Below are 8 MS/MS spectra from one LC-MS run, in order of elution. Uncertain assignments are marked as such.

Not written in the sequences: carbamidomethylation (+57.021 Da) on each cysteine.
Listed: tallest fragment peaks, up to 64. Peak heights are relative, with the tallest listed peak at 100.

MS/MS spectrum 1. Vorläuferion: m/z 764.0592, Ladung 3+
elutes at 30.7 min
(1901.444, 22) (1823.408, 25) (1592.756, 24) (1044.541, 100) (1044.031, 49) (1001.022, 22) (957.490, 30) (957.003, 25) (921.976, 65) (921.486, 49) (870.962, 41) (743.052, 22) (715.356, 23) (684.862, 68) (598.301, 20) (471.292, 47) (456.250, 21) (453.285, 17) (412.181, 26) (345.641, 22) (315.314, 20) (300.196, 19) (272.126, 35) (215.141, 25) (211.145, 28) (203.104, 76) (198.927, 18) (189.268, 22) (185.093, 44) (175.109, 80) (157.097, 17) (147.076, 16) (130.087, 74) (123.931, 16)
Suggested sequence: TTSSATTISAPGKGDAKDEPVQK picked at isotope +1
Estimated confidence: high, 90%
Chemical formula: C95H161N27O38 | From protein: C2H2-type domain-containing protein (AXG93_2294s1380, A0A176WEI8) | Order not fixed by the main ion series: T7-A10, P11-K17, D18-E19, P20-K23
Peak identities:
(1901.444, 22)[unassigned] (1823.408, 25)[unassigned] (1592.756, 24)[unassigned] (1044.541, 100)[y21^2 isotope] (1044.031, 49)[y21^2] (1001.022, 22)[unassigned] (957.490, 30)[unassigned] (957.003, 25)[y19^2] (921.976, 65)[unassigned] (921.486, 49)[y18^2] (870.962, 41)[y17^2] (743.052, 22)[unassigned] (715.356, 23)[y6] (684.862, 68)[y13^2] (598.301, 20)[unassigned] (471.292, 47)[y4] (456.250, 21)[unassigned] (453.285, 17)[y4-H2O] (412.181, 26)[unassigned] (345.641, 22)[unassigned] (315.314, 20)[unassigned] (300.196, 19)[unassigned] (272.126, 35)[b3-H2O] (215.141, 25)[internal TI] (211.145, 28)[unassigned] (203.104, 76)[b2] (198.927, 18)[unassigned] (189.268, 22)[unassigned] (185.093, 44)[b2-H2O] (175.109, 80)[a2] (157.097, 17)[unassigned] (147.076, 16)[unassigned] (130.087, 74)[y1-NH3] (123.931, 16)[unassigned]

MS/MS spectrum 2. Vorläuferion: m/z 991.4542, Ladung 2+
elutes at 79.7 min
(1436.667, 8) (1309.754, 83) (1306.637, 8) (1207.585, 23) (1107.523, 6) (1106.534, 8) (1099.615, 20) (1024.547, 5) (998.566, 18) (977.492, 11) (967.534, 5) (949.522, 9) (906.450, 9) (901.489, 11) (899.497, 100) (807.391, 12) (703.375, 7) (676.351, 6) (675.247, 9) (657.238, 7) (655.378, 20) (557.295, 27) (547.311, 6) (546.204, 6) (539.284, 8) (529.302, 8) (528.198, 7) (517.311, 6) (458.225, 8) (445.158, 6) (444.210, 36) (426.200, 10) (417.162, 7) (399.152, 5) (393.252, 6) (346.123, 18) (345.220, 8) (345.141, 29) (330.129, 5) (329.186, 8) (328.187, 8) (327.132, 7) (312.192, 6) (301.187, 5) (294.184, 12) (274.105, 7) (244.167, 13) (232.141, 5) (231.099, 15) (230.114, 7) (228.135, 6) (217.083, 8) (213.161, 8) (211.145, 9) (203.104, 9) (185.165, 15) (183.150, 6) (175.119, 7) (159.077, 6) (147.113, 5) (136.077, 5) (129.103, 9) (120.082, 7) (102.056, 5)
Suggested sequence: TEDAEEVTEAVMETTTPK picked at isotope +1
Estimated confidence: very high, 99%
Chemical formula: C81H133N19O36S | From protein: Uncharacterized protein (AXG93_4486s1110, A0A176W938) | Order not fixed by the main ion series: T1-E2
Peak identities:
(1436.667, 8)[unassigned] (1309.754, 83)[unassigned] (1306.637, 8)[y12] (1207.585, 23)[y11] (1107.523, 6)[unassigned] (1106.534, 8)[y10] (1099.615, 20)[unassigned] (1024.547, 5)[unassigned] (998.566, 18)[unassigned] (977.492, 11)[y9] (967.534, 5)[unassigned] (949.522, 9)[unassigned] (906.450, 9)[y8] (901.489, 11)[unassigned] (899.497, 100)[unassigned] (807.391, 12)[y7] (703.375, 7)[unassigned] (676.351, 6)[y6] (675.247, 9)[b6] (657.238, 7)[b6-H2O] (655.378, 20)[unassigned] (557.295, 27)[unassigned] (547.311, 6)[y5] (546.204, 6)[b5] (539.284, 8)[unassigned] (529.302, 8)[y5-H2O] (528.198, 7)[b5-H2O] (517.311, 6)[unassigned] (458.225, 8)[unassigned] (445.158, 6)[internal EDAE] (444.210, 36)[unassigned] (426.200, 10)[unassigned] (417.162, 7)[b4] (399.152, 5)[b4-H2O] (393.252, 6)[unassigned] (346.123, 18)[b3] (345.220, 8)[y3] (345.141, 29)[unassigned] (330.129, 5)[internal AEE] (329.186, 8)[unassigned] (328.187, 8)[y3-NH3] (327.132, 7)[unassigned] (312.192, 6)[unassigned] (301.187, 5)[unassigned] (294.184, 12)[unassigned] (274.105, 7)[unassigned] (244.167, 13)[y2] (232.141, 5)[unassigned] (231.099, 15)[b2] (230.114, 7)[unassigned] (228.135, 6)[unassigned] (217.083, 8)[unassigned] (213.161, 8)[unassigned] (211.145, 9)[unassigned] (203.104, 9)[a2] (185.165, 15)[unassigned] (183.150, 6)[unassigned] (175.119, 7)[unassigned] (159.077, 6)[unassigned] (147.113, 5)[y1] (136.077, 5)[unassigned] (129.103, 9)[y1-H2O] (120.082, 7)[unassigned] (102.056, 5)[imm. E]

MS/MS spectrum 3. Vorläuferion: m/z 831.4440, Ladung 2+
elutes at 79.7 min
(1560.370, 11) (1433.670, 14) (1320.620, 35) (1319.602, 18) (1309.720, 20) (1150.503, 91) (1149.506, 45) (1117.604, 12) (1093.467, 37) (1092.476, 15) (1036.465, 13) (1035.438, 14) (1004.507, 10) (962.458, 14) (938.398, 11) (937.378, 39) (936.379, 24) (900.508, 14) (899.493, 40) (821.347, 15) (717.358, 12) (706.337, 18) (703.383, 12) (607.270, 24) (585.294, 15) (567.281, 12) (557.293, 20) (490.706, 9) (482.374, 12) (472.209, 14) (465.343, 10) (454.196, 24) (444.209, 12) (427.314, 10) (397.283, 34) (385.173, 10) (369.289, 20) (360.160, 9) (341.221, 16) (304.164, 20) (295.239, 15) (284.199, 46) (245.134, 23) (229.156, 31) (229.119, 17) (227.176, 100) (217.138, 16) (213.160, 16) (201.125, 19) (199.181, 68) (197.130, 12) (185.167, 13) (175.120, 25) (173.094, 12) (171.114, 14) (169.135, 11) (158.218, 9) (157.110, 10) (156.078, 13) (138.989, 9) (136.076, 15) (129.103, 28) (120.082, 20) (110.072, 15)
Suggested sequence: LLLGLGGVDDVSSEER picked at isotope +3
Estimated confidence: high, 90%
Chemical formula: C70H119N19O27 | Order not fixed by the main ion series: G7-V8, S12-E14
Peak identities:
(1560.370, 11)[unassigned] (1433.670, 14)[unassigned] (1320.620, 35)[unassigned] (1319.602, 18)[y13] (1309.720, 20)[unassigned] (1150.503, 91)[y11 isotope] (1149.506, 45)[y11] (1117.604, 12)[unassigned] (1093.467, 37)[unassigned] (1092.476, 15)[y10] (1036.465, 13)[unassigned] (1035.438, 14)[unassigned] (1004.507, 10)[unassigned] (962.458, 14)[unassigned] (938.398, 11)[unassigned] (937.378, 39)[y8 isotope] (936.379, 24)[y8] (900.508, 14)[unassigned] (899.493, 40)[unassigned] (821.347, 15)[y7] (717.358, 12)[unassigned] (706.337, 18)[y6] (703.383, 12)[unassigned] (607.270, 24)[y5] (585.294, 15)[unassigned] (567.281, 12)[unassigned] (557.293, 20)[unassigned] (490.706, 9)[unassigned] (482.374, 12)[unassigned] (472.209, 14)[unassigned] (465.343, 10)[unassigned] (454.196, 24)[unassigned] (444.209, 12)[unassigned] (427.314, 10)[unassigned] (397.283, 34)[b4] (385.173, 10)[unassigned] (369.289, 20)[a4] (360.160, 9)[unassigned] (341.221, 16)[internal LGLG] (304.164, 20)[y2] (295.239, 15)[unassigned] (284.199, 46)[internal LLG] (245.134, 23)[unassigned] (229.156, 31)[unassigned] (229.119, 17)[unassigned] (227.176, 100)[b2] (217.138, 16)[unassigned] (213.160, 16)[unassigned] (201.125, 19)[unassigned] (199.181, 68)[a2] (197.130, 12)[unassigned] (185.167, 13)[unassigned] (175.120, 25)[y1] (173.094, 12)[unassigned] (171.114, 14)[unassigned] (169.135, 11)[unassigned] (158.218, 9)[unassigned] (157.110, 10)[y1-H2O] (156.078, 13)[unassigned] (138.989, 9)[unassigned] (136.076, 15)[unassigned] (129.103, 28)[unassigned] (120.082, 20)[unassigned] (110.072, 15)[unassigned]

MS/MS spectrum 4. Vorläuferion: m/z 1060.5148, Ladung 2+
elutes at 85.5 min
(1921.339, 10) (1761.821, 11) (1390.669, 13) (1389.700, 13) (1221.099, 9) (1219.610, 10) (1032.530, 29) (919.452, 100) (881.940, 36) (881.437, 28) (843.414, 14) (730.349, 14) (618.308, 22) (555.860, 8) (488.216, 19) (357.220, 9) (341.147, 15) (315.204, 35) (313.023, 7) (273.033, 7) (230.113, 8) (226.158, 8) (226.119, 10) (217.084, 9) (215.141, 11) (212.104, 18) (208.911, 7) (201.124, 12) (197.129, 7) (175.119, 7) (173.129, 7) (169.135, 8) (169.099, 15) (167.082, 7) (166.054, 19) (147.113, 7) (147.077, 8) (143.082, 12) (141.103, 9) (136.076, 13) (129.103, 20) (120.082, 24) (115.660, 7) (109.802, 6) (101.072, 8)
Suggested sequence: AASEPAGFDELLPGFSSEPAK
Estimated confidence: high, 90%
Chemical formula: C95H142N22O33 | From protein: J domain-containing protein (AXG93_2189s1230, A0A176WQV3) | Termini: one end was not made by the enzyme | Order not fixed by the main ion series: P5-F8, D9-L11, P13-F15, S16-E18, P19-A20
Peak identities:
(1921.339, 10)[unassigned] (1761.821, 11)[unassigned] (1390.669, 13)[unassigned] (1389.700, 13)[y13] (1221.099, 9)[unassigned] (1219.610, 10)[unassigned] (1032.530, 29)[y10] (919.452, 100)[y9] (881.940, 36)[y17^2 isotope] (881.437, 28)[y17^2] (843.414, 14)[unassigned] (730.349, 14)[unassigned] (618.308, 22)[y6] (555.860, 8)[unassigned] (488.216, 19)[internal PAGFD] (357.220, 9)[unassigned] (341.147, 15)[b4-H2O] (315.204, 35)[y3] (313.023, 7)[unassigned] (273.033, 7)[unassigned] (230.113, 8)[b3] (226.158, 8)[unassigned] (226.119, 10)[internal PAG] (217.084, 9)[internal SE] (215.141, 11)[unassigned] (212.104, 18)[b3-H2O] (208.911, 7)[unassigned] (201.124, 12)[y2-NH3] (197.129, 7)[unassigned] (175.119, 7)[unassigned] (173.129, 7)[unassigned] (169.135, 8)[unassigned] (169.099, 15)[internal PA] (167.082, 7)[unassigned] (166.054, 19)[unassigned] (147.113, 7)[y1] (147.077, 8)[unassigned] (143.082, 12)[b2] (141.103, 9)[internal PA-CO] (136.076, 13)[unassigned] (129.103, 20)[y1-H2O] (120.082, 24)[imm. F] (115.660, 7)[unassigned] (109.802, 6)[unassigned] (101.072, 8)[unassigned]

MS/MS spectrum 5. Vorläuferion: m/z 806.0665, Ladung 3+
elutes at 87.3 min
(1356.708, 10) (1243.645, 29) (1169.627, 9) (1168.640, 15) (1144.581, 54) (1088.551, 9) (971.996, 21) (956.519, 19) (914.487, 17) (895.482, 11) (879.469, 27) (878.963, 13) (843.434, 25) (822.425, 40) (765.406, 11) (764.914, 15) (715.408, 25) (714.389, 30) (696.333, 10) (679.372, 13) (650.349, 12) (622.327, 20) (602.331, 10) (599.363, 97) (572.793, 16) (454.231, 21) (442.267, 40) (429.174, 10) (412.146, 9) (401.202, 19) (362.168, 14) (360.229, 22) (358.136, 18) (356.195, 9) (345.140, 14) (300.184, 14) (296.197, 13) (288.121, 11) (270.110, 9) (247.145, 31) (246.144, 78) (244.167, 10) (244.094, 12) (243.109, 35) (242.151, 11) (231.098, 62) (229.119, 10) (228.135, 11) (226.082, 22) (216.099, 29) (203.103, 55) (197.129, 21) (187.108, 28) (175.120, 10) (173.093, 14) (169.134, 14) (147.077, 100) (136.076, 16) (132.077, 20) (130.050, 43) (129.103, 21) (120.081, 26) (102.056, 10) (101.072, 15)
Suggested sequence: TENQDAIDTAIVGMLEDPKQAR picked at isotope +1
Estimated confidence: very high, 99%
Chemical formula: C100H167N29O38S | Order not fixed by the main ion series: T1-E2, T9-I11, G13-M14, P18-A21
Peak identities:
(1356.708, 10)[unassigned] (1243.645, 29)[y11] (1169.627, 9)[unassigned] (1168.640, 15)[unassigned] (1144.581, 54)[y10] (1088.551, 9)[unassigned] (971.996, 21)[y18^2] (956.519, 19)[y8] (914.487, 17)[y17^2] (895.482, 11)[unassigned] (879.469, 27)[y16^2 isotope] (878.963, 13)[y16^2] (843.434, 25)[y7] (822.425, 40)[y15^2] (765.406, 11)[unassigned] (764.914, 15)[y14^2] (715.408, 25)[unassigned] (714.389, 30)[y6] (696.333, 10)[unassigned] (679.372, 13)[unassigned] (650.349, 12)[unassigned] (622.327, 20)[y11^2] (602.331, 10)[unassigned] (599.363, 97)[y5] (572.793, 16)[y10^2] (454.231, 21)[unassigned] (442.267, 40)[unassigned] (429.174, 10)[internal NQDA] (412.146, 9)[unassigned] (401.202, 19)[internal AIDT] (362.168, 14)[unassigned] (360.229, 22)[unassigned] (358.136, 18)[internal NQD] (356.195, 9)[unassigned] (345.140, 14)[b3] (300.184, 14)[y5^2] (296.197, 13)[unassigned] (288.121, 11)[internal DTA] (270.110, 9)[internal DTA-H2O] (247.145, 31)[unassigned] (246.144, 78)[unassigned] (244.167, 10)[unassigned] (244.094, 12)[unassigned] (243.109, 35)[unassigned] (242.151, 11)[unassigned] (231.098, 62)[b2] (229.119, 10)[unassigned] (228.135, 11)[unassigned] (226.082, 22)[unassigned] (216.099, 29)[unassigned] (203.103, 55)[a2] (197.129, 21)[unassigned] (187.108, 28)[unassigned] (175.120, 10)[y1] (173.093, 14)[unassigned] (169.134, 14)[unassigned] (147.077, 100)[unassigned] (136.076, 16)[unassigned] (132.077, 20)[unassigned] (130.050, 43)[unassigned] (129.103, 21)[unassigned] (120.081, 26)[unassigned] (102.056, 10)[imm. E] (101.072, 15)[imm. Q]

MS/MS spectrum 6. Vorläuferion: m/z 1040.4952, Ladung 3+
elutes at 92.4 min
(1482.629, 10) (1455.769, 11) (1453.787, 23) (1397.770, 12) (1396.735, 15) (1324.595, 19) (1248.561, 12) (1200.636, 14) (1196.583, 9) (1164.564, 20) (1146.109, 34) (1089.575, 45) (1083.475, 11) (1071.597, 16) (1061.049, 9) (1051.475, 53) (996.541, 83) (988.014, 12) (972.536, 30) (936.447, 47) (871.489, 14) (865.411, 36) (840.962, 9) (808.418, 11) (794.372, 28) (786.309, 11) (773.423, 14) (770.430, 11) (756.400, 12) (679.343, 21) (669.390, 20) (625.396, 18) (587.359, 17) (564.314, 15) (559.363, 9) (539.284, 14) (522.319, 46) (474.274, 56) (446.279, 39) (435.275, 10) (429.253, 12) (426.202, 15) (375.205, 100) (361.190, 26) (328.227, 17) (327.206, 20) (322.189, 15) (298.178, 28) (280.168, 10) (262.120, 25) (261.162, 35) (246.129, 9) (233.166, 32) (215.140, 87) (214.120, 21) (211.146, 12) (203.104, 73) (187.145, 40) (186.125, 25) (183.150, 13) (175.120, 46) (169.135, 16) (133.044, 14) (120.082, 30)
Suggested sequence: TLLPLSPQGEVCDINGTCLDAADDELFR
Estimated confidence: very high, 99%
Chemical formula: C132H211N35O48S2 | Termini: one end was not made by the enzyme | Order not fixed by the main ion series: T1-L2, P4-S6, P7-T17
Peak identities:
(1482.629, 10)[unassigned] (1455.769, 11)[unassigned] (1453.787, 23)[unassigned] (1397.770, 12)[unassigned] (1396.735, 15)[unassigned] (1324.595, 19)[y11] (1248.561, 12)[unassigned] (1200.636, 14)[unassigned] (1196.583, 9)[unassigned] (1164.564, 20)[y10] (1146.109, 34)[unassigned] (1089.575, 45)[unassigned] (1083.475, 11)[unassigned] (1071.597, 16)[unassigned] (1061.049, 9)[unassigned] (1051.475, 53)[y9] (996.541, 83)[unassigned] (988.014, 12)[unassigned] (972.536, 30)[unassigned] (936.447, 47)[y8] (871.489, 14)[unassigned] (865.411, 36)[y7] (840.962, 9)[unassigned] (808.418, 11)[unassigned] (794.372, 28)[y6] (786.309, 11)[unassigned] (773.423, 14)[unassigned] (770.430, 11)[unassigned] (756.400, 12)[unassigned] (679.343, 21)[y5] (669.390, 20)[unassigned] (625.396, 18)[b6] (587.359, 17)[unassigned] (564.314, 15)[y4] (559.363, 9)[unassigned] (539.284, 14)[unassigned] (522.319, 46)[unassigned] (474.274, 56)[unassigned] (446.279, 39)[unassigned] (435.275, 10)[y3] (429.253, 12)[unassigned] (426.202, 15)[unassigned] (375.205, 100)[unassigned] (361.190, 26)[unassigned] (328.227, 17)[b3] (327.206, 20)[unassigned] (322.189, 15)[y2] (298.178, 28)[internal PLS] (280.168, 10)[internal PLS-H2O] (262.120, 25)[unassigned] (261.162, 35)[unassigned] (246.129, 9)[unassigned] (233.166, 32)[unassigned] (215.140, 87)[b2] (214.120, 21)[unassigned] (211.146, 12)[unassigned] (203.104, 73)[unassigned] (187.145, 40)[a2] (186.125, 25)[unassigned] (183.150, 13)[unassigned] (175.120, 46)[y1] (169.135, 16)[unassigned] (133.044, 14)[imm. C(cam)] (120.082, 30)[imm. F]

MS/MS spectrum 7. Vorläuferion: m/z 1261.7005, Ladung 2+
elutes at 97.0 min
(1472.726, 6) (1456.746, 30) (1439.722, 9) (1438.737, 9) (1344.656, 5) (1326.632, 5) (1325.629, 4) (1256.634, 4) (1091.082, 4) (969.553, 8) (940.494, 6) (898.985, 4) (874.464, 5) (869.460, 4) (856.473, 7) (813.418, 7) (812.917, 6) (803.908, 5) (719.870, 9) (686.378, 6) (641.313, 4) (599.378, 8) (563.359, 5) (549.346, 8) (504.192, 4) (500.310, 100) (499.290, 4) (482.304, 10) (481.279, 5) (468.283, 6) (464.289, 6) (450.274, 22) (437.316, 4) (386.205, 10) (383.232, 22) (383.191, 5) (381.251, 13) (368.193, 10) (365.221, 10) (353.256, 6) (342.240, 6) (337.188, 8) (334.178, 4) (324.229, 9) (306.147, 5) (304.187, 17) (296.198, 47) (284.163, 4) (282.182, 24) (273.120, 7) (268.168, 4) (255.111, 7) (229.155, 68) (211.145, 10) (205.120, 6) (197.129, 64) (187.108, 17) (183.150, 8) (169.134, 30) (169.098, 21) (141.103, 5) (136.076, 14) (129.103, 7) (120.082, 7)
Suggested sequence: SAFLELNVGSHTSLPALVSVPVVSV
Estimated confidence: high, 90%
Chemical formula: C115H188N28O35 | Termini: one end was not made by the enzyme | Order not fixed by the main ion series: S1-F3, L4-V8, G9-T12, S13-L14, P15-A16, V18-S19, P21-V22, S24-V25
Peak identities:
(1472.726, 6)[unassigned] (1456.746, 30)[b14] (1439.722, 9)[b14-NH3] (1438.737, 9)[b14-H2O] (1344.656, 5)[unassigned] (1326.632, 5)[b13-NH3] (1325.629, 4)[b13-H2O] (1256.634, 4)[b12] (1091.082, 4)[unassigned] (969.553, 8)[unassigned] (940.494, 6)[unassigned] (898.985, 4)[unassigned] (874.464, 5)[b8] (869.460, 4)[b17^2] (856.473, 7)[b8-H2O] (813.418, 7)[b16^2 isotope] (812.917, 6)[b16^2] (803.908, 5)[b16-H2O^2] (719.870, 9)[b14-H2O^2] (686.378, 6)[unassigned] (641.313, 4)[unassigned] (599.378, 8)[y6] (563.359, 5)[unassigned] (549.346, 8)[unassigned] (504.192, 4)[unassigned] (500.310, 100)[y5] (499.290, 4)[unassigned] (482.304, 10)[y5-H2O] (481.279, 5)[unassigned] (468.283, 6)[internal PALVS] (464.289, 6)[unassigned] (450.274, 22)[unassigned] (437.316, 4)[unassigned] (386.205, 10)[unassigned] (383.232, 22)[internal VSVP] (383.191, 5)[unassigned] (381.251, 13)[internal PALV] (368.193, 10)[unassigned] (365.221, 10)[unassigned] (353.256, 6)[unassigned] (342.240, 6)[unassigned] (337.188, 8)[unassigned] (334.178, 4)[unassigned] (324.229, 9)[unassigned] (306.147, 5)[b3] (304.187, 17)[y3] (296.198, 47)[internal VPV] (284.163, 4)[internal SVP] (282.182, 24)[internal LPA] (273.120, 7)[unassigned] (268.168, 4)[unassigned] (255.111, 7)[unassigned] (229.155, 68)[unassigned] (211.145, 10)[unassigned] (205.120, 6)[y2] (197.129, 64)[unassigned] (187.108, 17)[y2-H2O] (183.150, 8)[unassigned] (169.134, 30)[unassigned] (169.098, 21)[unassigned] (141.103, 5)[unassigned] (136.076, 14)[unassigned] (129.103, 7)[unassigned] (120.082, 7)[imm. F]

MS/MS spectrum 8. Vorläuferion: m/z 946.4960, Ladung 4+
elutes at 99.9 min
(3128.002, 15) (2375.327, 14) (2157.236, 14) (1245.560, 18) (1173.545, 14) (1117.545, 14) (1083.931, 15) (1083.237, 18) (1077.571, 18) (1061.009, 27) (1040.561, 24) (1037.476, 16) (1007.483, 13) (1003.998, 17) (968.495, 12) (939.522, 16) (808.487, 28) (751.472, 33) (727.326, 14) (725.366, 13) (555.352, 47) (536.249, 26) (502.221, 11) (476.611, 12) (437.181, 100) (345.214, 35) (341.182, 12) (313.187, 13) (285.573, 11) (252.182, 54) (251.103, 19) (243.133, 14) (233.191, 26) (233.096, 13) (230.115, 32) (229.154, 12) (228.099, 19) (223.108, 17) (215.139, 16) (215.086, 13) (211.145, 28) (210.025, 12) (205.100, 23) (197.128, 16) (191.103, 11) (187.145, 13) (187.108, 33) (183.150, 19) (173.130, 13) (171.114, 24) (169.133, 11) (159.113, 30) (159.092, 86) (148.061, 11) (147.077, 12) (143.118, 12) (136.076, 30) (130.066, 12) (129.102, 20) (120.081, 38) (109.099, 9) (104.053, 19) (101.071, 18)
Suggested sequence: SYWVPLIEQACQQILEAAKNTNALTMGPVPLPTK picked at isotope +1
Estimated confidence: very low, 30%
Could also be: SYWVPLIEQACQQILEAAKNTN[Deamidated]ALTMGPVPLPTK - very low, 15%; SYWVPLIEQACQQILEAAKN[Deamidated]TNALTMGPVPLPTK - very low, 15%; SYWVPLIEQ[Deamidated]ACQQILEAAKNTNALTMGPVPLPTK - very low, 15%
Deamidation and a 13C precursor both add about 1 Da.
Peak identities (best match):
(3128.002, 15)[unassigned] (2375.327, 14)[unassigned] (2157.236, 14)[unassigned] (1245.560, 18)[unassigned] (1173.545, 14)[unassigned] (1117.545, 14)[unassigned] (1083.931, 15)[unassigned] (1083.237, 18)[unassigned] (1077.571, 18)[unassigned] (1061.009, 27)[unassigned] (1040.561, 24)[y10] (1037.476, 16)[unassigned] (1007.483, 13)[unassigned] (1003.998, 17)[unassigned] (968.495, 12)[unassigned] (939.522, 16)[y9] (808.487, 28)[y8] (751.472, 33)[y7] (727.326, 14)[unassigned] (725.366, 13)[unassigned] (555.352, 47)[y5] (536.249, 26)[b4] (502.221, 11)[unassigned] (476.611, 12)[unassigned] (437.181, 100)[b3] (345.214, 35)[y3] (341.182, 12)[unassigned] (313.187, 13)[unassigned] (285.573, 11)[unassigned] (252.182, 54)[unassigned] (251.103, 19)[b2] (243.133, 14)[unassigned] (233.191, 26)[unassigned] (233.096, 13)[b2-H2O] (230.115, 32)[unassigned] (229.154, 12)[unassigned] (228.099, 19)[unassigned] (223.108, 17)[a2] (215.139, 16)[unassigned] (215.086, 13)[unassigned] (211.145, 28)[unassigned] (210.025, 12)[unassigned] (205.100, 23)[unassigned] (197.128, 16)[unassigned] (191.103, 11)[unassigned] (187.145, 13)[unassigned] (187.108, 33)[unassigned] (183.150, 19)[unassigned] (173.130, 13)[unassigned] (171.114, 24)[unassigned] (169.133, 11)[unassigned] (159.113, 30)[unassigned] (159.092, 86)[imm. W] (148.061, 11)[unassigned] (147.077, 12)[unassigned] (143.118, 12)[unassigned] (136.076, 30)[imm. Y] (130.066, 12)[unassigned] (129.102, 20)[y1-H2O] (120.081, 38)[unassigned] (109.099, 9)[unassigned] (104.053, 19)[imm. M] (101.071, 18)[imm. Q]

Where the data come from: Origin (species): Marchantia polymorpha. Protein cleavage by trypsin. Mass spectrometer: Q Exactive. Fragmentation method: HCD.